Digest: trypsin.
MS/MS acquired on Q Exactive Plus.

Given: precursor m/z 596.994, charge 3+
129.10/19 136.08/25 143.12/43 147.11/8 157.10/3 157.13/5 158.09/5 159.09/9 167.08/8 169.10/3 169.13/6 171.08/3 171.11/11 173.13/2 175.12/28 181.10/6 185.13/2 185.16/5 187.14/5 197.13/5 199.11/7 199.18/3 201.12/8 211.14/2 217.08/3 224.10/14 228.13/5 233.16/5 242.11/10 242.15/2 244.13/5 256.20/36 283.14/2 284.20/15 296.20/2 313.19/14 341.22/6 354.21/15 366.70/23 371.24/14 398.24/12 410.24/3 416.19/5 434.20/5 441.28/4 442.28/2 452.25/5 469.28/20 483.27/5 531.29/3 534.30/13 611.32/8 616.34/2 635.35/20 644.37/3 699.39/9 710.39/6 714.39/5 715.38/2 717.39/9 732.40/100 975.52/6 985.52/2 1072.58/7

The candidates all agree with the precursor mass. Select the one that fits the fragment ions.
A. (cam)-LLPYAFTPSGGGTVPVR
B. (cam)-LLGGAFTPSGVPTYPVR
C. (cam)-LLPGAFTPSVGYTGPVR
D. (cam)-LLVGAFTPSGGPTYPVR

B - (cam)-LLGGAFTPSGVPTYPVR.

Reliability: strong
Identified fragments: 732.40 is y6, 143.12 is a1, 256.20 is a2, 175.12 is y1, 136.08 is imm. Y, 366.70 is y6++, 469.28 is b5, 635.35 is y5, 129.10 is internal GV-CO, 354.21 is y3-NH3, 284.20 is b2, 224.10 is internal PSG-H2O, 371.24 is y3, 534.30 is y4, 398.24 is b4, 171.11 is b1, 242.11 is internal PSG, 699.39 is b7-H2O, 717.39 is b7, 1072.58 is y10, 199.11 is internal TP, 169.13 is internal VP-CO, 341.22 is b3, 975.52 is y9, 181.10 is internal TP-H2O, 197.13 is internal VP, 244.13 is internal SGV, 714.39 is y6-H2O, 228.13 is internal LGG, 158.09 is y1-NH3, 441.28 is a5, 157.10 is internal GV, 616.34 is b6